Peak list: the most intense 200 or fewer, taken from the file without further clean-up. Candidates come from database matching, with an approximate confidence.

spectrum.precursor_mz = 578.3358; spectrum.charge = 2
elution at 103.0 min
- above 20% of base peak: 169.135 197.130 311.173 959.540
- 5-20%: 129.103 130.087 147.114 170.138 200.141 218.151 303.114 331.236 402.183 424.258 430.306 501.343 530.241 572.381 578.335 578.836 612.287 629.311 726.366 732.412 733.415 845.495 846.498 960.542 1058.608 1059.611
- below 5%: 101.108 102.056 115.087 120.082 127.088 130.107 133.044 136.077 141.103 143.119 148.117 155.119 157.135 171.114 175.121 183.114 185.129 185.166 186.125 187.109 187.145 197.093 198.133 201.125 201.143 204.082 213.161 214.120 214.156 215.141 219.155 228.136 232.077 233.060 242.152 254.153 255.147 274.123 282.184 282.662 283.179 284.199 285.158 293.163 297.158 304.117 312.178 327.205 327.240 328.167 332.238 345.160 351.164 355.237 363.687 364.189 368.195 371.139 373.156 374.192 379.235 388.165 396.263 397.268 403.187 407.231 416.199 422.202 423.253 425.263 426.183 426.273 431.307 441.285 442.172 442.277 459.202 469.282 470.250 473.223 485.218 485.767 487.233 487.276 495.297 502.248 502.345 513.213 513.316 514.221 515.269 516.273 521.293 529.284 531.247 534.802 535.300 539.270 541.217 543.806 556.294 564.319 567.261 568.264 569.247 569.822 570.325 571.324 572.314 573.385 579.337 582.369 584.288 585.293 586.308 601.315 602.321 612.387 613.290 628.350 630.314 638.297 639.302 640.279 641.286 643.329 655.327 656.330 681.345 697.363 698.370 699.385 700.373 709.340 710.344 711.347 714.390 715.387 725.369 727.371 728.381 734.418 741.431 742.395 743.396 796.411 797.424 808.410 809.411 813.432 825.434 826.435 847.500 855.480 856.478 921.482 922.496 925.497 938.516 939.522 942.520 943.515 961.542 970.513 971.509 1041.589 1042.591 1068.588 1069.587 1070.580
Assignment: PVNLC(+57.02)AAVLAK, 99%
Mods: carbamidomethylation on C5 | Molecular formula: C51H90N14O14S | Error: +7.7 ppm | Share of listed intensity explained: 82% | Bond coverage: 10 of 10 | From protein: UDP-glucuronosyltransferase 1A3 (UGT1A3, P35503) | Residues: 153-163 | Precursor neutral mass: 1154.657 Da
Identified fragments: [(101.108, "immonium K"), (129.103, "y(1)-H2O"), (130.087, "y(1)-NH3"), (130.107, "y(1)-H2O M+1"), (133.044, "immonium C(cam)"), (143.119, "int AV-CO"), (147.114, "y(1)"), (148.117, "y(1) M+1"), (157.135, "int LA-CO"), (169.135, "a(2)"), (170.138, "a(2) M+1"), (171.114, "int AV"), (185.129, "int LA"), (185.166, "int VL-CO"), (186.125, "int VN-CO"), (197.130, "b(2)"), (198.133, "b(2) M+1"), (200.141, "y(2)-H2O"), (201.125, "y(2)-NH3"), (201.143, "y(2)-H2O M+1"), (204.082, "int C(+57.02)A-CO"), (213.161, "int VL"), (214.120, "int VN"), (218.151, "y(2)"), (219.155, "y(2) M+1"), (228.136, "int NL"), (232.077, "int C(+57.02)A"), (242.152, "int AAV"), (274.123, "int LC(+57.02)"), (283.179, "a(3)"), (284.199, "int AVL"), (293.163, "b(3)-H2O"), (303.114, "int C(+57.02)AA"), (304.117, "int C(+57.02)AA M+1"), (311.173, "b(3)"), (312.178, "b(3) M+1"), (327.205, "int VNL"), (331.236, "y(3)"), (332.238, "y(3) M+1"), (345.160, "int LC(+57.02)A"), (355.237, "int AAVL"), (388.165, "int NLC(+57.02)"), (396.263, "a(4)"), (397.268, "a(4) M+1"), (402.183, "int C(+57.02)AAV"), (403.187, "int C(+57.02)AAV M+1"), (407.231, "b(4)-NH3"), (416.199, "int LC(+57.02)AA"), (423.253, "y(8)^2+"), (424.258, "b(4)"), (425.263, "b(4) M+1"), (430.306, "y(4)"), (431.307, "y(4) M+1"), (459.202, "int NLC(+57.02)A"), (487.233, "int VNLC(+57.02)"), (501.343, "y(5)"), (502.345, "y(5) M+1"), (521.293, "y(10)-NH3^2+"), (556.294, "a(5)"), (567.261, "b(5)-NH3"), (568.264, "b(5)-NH3 M+1"), (569.822, "parent-NH3^2+"), (570.325, "parent-NH3^2+ M+1"), (572.381, "y(6)"), (573.385, "y(6) M+1"), (578.335, "parent^2+"), (578.836, "parent^2+ M+1"), (579.337, "parent^2+ M+2"), (584.288, "b(5)"), (585.293, "b(5) M+1"), (638.297, "b(6)-NH3"), (639.302, "b(6)-NH3 M+1"), (655.327, "b(6)"), (656.330, "b(6) M+1"), (698.370, "a(7)"), (709.340, "b(7)-NH3"), (710.344, "b(7)-NH3 M+1"), (711.347, "b(7)-NH3 M+2"), (715.387, "y(7)-NH3"), (726.366, "b(7)"), (727.371, "b(7) M+1"), (732.412, "y(7)"), (733.415, "y(7) M+1"), (734.418, "y(7) M+2"), (808.410, "b(8)-NH3"), (809.411, "b(8)-NH3 M+1"), (825.434, "b(8)"), (826.435, "b(8) M+1"), (845.495, "y(8)"), (846.498, "y(8) M+1"), (847.500, "y(8) M+2"), (938.516, "b(9)"), (939.522, "b(9) M+1"), (942.520, "y(9)-NH3"), (943.515, "y(9)-NH3 M+1"), (959.540, "y(9)"), (960.542, "y(9) M+1"), (961.542, "y(9) M+2"), (1041.589, "y(10)-NH3"), (1042.591, "y(10)-NH3 M+1"), (1058.608, "y(10)"), (1059.611, "y(10) M+1")]

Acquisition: Species: Homo sapiens. Sample conditions: method: Q Exactive, LC-MS/MS. Fragmentation mode: HCD.